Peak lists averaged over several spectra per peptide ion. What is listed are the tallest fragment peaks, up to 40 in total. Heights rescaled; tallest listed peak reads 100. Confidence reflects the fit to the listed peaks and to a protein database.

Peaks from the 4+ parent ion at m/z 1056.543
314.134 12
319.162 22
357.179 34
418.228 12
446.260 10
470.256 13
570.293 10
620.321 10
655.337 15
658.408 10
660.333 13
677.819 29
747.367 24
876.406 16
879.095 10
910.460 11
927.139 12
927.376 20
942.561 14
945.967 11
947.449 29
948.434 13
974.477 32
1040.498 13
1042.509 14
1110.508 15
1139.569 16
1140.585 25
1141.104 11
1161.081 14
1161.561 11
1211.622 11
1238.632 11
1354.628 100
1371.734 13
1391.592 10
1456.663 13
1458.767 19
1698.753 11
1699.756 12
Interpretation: KVTALFVDGKSVDAINAGQEAVVVLDQTPFYAESGGQVGDK, 60%; or something unlisted, 40%
Annotated peaks: 319.162 [y3]; 357.179 [internal LDQ]; 418.228 [y4]; 660.333 [y7]; 677.819 [y13++]; 747.367 [y8]; 876.406 [y9]; 947.449 [y10]; 1110.508 [y11]; 1354.628 [y13]; 1698.753 [y16]; 1699.756 [y16 13C]

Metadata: In terms of species, the sample is from Escherichia coli. Fragmentation = HCD.